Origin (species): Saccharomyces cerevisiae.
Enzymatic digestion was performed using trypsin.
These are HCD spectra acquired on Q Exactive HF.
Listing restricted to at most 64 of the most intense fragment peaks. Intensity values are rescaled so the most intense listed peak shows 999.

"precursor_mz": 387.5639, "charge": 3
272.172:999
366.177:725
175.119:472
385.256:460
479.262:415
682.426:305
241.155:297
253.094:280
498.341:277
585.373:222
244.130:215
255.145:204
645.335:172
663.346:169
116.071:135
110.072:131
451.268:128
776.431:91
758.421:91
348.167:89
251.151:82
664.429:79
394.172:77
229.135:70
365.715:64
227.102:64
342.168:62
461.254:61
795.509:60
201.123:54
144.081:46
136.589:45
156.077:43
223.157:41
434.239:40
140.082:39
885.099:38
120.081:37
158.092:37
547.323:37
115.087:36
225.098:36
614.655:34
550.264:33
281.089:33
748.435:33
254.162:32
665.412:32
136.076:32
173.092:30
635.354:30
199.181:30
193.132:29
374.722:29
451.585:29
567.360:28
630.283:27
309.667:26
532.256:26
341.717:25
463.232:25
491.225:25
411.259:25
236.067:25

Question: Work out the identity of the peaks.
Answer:
| m/z | ion |
|---|---|
| 175.12 | y1 +R |
| 272.17 | y2 +P |
| 136.59 | y2(2+) |
| 385.26 | y3 +L |
| 193.13 | y3(2+) |
| 498.34 | y4 +L |
| 585.37 | y5 +S |
| 682.43 | y6 +P |
| 341.72 | y6(2+) |
| 795.51 | y7 +L |
| 366.18 | b3 +IDH |
| 479.26 | b4 +L |
| 663.35 | b6 +PS |
| 776.43 | b7 +L |
| 158.09 | y1-NH3 |
| 254.16 | y2-H2O |
| 255.15 | y2-NH3 |
| 567.36 | y5-H2O |
| 348.17 | b3-H2O |
| 461.25 | b4-H2O |
| 645.34 | b6-H2O |
| 758.42 | b7-H2O |
| 201.12 | a2 |
| 451.27 | a4 |
| 635.35 | a6 |
| 748.44 | a7 |
| 223.16 | internal HL-CO |
| 225.10 | internal DH-CO |
| 251.15 | internal HL |
| 253.09 | internal DH |
| 411.26 | internal LPSL |
| 463.23 | internal DHLP |
| 110.07 | imm H |

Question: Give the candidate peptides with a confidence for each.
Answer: IDHLPSLLPR, probability 0.99

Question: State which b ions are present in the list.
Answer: b3, b4, b6 and b7.

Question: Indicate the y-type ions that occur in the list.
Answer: y1, y2, y3, y4, y5, y6 and y7.